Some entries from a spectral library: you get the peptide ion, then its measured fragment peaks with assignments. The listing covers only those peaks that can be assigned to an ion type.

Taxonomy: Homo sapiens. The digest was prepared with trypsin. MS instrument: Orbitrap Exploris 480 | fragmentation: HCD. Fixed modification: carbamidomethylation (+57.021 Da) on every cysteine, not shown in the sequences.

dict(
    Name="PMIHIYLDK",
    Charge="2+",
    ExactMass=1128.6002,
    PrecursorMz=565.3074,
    peaks={
    110.071: (23, "imm H"),
    129.102: (34, "y1-H2O"),
    130.086: (32, "y1-NH3"),
    136.076: (15, "imm Y"),
    147.112: (50, "y1"),
    201.105: (88, "a2"),
    223.155: (16, "int. IH-CO"),
    229.100: (97, "b2"),
    244.130: (11, "y2-H2O"),
    251.149: (27, "int. IH"),
    262.139: (47, "y2"),
    277.152: (6, "int. IY"),
    342.186: (22, "b3"),
    375.227: (22, "y3"),
    378.202: (6, "b6^2"),
    382.192: (7, "int. MIH"),
    394.719: (28, "y6^2"),
    414.212: (12, "int. HIY"),
    451.258: (31, "y7^2"),
    479.242: (46, "b4"),
    492.257: (12, "b8^2"),
    495.275: (8, "int. MIHI"),
    516.779: (26, "y8^2"),
    527.296: (20, "int. IHIY"),
    538.289: (58, "y4"),
    592.325: (43, "b5"),
    651.371: (42, "y5"),
    727.397: (7, "a6"),
    755.395: (35, "b6"),
    770.413: (6, "y6-H2O"),
    788.430: (100, "y6"),
    868.471: (14, "b7"),
    901.511: (90, "y7"),
    983.500: (19, "b8"),
    1032.553: (43, "y8")
}
)
Probability: 99%